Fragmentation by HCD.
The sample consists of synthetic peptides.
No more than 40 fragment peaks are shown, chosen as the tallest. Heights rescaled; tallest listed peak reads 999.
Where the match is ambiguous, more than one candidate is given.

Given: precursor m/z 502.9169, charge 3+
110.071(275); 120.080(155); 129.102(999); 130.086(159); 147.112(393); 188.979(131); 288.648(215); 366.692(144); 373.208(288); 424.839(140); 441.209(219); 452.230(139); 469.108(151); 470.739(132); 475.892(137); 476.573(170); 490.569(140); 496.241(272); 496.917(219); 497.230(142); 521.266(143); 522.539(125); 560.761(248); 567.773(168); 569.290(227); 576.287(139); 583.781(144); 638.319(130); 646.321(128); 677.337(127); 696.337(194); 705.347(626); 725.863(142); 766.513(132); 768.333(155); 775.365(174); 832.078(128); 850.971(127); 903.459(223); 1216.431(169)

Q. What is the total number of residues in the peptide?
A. Length: 13 residues.

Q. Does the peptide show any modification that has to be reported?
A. Modified: yes (carbamidomethylation on C10).

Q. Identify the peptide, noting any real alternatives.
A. PGTNPHKEIC[Carbamidomethyl]PEK
Chance of being right: 0.99

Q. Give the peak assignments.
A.
m/z 110.071: immonium H
m/z 129.102: y1-H2O
m/z 130.086: y1-NH3
m/z 147.112: y1
m/z 366.692: b7²⁺
m/z 373.208: y3
m/z 452.230: y7²⁺
m/z 496.917: parent-H2O³⁺
m/z 567.773: b10²⁺
m/z 569.290: y9²⁺
m/z 646.321: y5
m/z 696.337: y12-H2O²⁺
m/z 705.347: y12²⁺
m/z 775.365: y6
m/z 903.459: y7

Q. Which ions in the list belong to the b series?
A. b7 and b10.

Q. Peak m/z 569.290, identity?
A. m/z 569.290 = y9²⁺; the last 9 residues (PHKEICPEK), charge 2+.

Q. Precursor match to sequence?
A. Theoretical m/z 502.9172; mass error -0.5 ppm.

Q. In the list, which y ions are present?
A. y1, y3, y5, y6, y7, y9 and y12.